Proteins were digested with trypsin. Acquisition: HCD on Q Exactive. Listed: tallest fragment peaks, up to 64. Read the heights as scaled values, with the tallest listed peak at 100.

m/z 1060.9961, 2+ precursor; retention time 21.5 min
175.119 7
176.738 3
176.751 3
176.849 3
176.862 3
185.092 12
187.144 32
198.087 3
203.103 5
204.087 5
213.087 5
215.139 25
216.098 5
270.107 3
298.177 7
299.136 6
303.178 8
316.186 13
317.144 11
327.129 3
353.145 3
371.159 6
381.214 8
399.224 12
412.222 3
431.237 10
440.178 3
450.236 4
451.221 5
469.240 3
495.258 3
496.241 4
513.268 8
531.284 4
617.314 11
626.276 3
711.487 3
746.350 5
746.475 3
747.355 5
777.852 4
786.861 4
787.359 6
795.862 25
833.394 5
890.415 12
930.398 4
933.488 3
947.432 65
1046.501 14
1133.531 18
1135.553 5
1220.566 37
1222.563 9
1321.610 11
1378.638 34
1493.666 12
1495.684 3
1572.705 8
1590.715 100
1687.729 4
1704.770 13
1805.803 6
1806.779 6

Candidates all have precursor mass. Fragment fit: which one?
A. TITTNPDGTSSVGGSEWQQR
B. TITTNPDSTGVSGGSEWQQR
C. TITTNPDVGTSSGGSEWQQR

Option A: TITTNPDGTSSVGGSEWQQR. Matching b and y ions: 21 for A, 18 for B and 18 for C.

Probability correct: 0.99
Labelled peaks:
175.12,y1+
185.09,PD-CO internal
187.14,a2+
198.09,TN-H2O internal
203.10,TT internal
213.09,PD internal
215.14,b2+
216.10,TN internal
270.11,PDG internal
298.18,b3-H2O+
299.14,TTN-H2O internal
303.18,y2+
316.19,b3+
317.14,TTN internal
327.13,NPD internal
371.16,PDGT internal
399.22,b4-H2O+
431.24,y3+
513.27,b5-H2O+
531.28,b5+
617.31,y4+
746.35,y5+
786.86,y15-H2O++
787.36,y15-H2O++ isotope
795.86,y15++
833.39,y6+
890.42,y7+
930.40,y8-NH3+
947.43,y8+
1046.50,y9+
1133.53,y10+
1220.57,y11+
1321.61,y12+
1378.64,y13+
1493.67,y14+
1572.71,y15-H2O+
1590.72,y15+
1687.73,y16-NH3+
1704.77,y16+
1805.80,y17+